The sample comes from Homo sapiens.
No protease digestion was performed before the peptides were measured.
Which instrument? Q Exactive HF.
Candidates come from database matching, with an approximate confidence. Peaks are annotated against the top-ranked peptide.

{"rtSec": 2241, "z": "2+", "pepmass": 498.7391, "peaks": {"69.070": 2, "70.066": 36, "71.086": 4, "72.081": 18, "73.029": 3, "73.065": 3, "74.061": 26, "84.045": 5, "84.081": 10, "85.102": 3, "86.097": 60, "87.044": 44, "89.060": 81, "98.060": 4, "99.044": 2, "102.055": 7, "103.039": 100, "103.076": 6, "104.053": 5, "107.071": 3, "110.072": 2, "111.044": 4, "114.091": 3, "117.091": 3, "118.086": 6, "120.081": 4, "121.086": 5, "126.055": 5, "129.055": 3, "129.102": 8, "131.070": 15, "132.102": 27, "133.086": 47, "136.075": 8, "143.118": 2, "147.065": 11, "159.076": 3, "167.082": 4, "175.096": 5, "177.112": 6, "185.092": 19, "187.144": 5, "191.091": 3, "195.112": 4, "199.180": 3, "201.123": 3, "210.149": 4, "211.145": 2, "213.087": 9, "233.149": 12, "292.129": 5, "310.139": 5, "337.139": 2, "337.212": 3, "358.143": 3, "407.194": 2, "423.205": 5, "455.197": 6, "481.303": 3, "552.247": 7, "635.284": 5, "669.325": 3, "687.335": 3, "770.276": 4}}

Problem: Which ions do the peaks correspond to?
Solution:
| m/z | ion |
|---|---|
| 132.102 | y_1 +I |
| 233.149 | y_2 +T |
| 687.335 | y_6 |
| 213.087 | b_2 +DP |
| 310.139 | b_3 +P |
| 407.194 | b_4 +P |
| 635.284 | b_6 +PM |
| 114.091 | y_1-H2O |
| 669.325 | y_6-H2O |
| 292.129 | b_3-H2O |
| 185.092 | a_2 |
| 358.143 | PME internal |
| 423.205 | PPPM internal |
| 455.197 | PPME internal |
| 552.247 | PPPME internal |
| 70.066 | P immonium |
| 74.061 | T immonium |
| 84.045 | E-H2O immonium |
| 86.097 | L/I immonium |
| 102.055 | E immonium |
| 104.053 | M immonium |

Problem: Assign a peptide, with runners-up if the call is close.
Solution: DPPPPMETI
Confidence: 0.99
Competing matches: none

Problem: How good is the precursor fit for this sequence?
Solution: With a calculated m/z of 498.7390, the error comes to +0.3 ppm.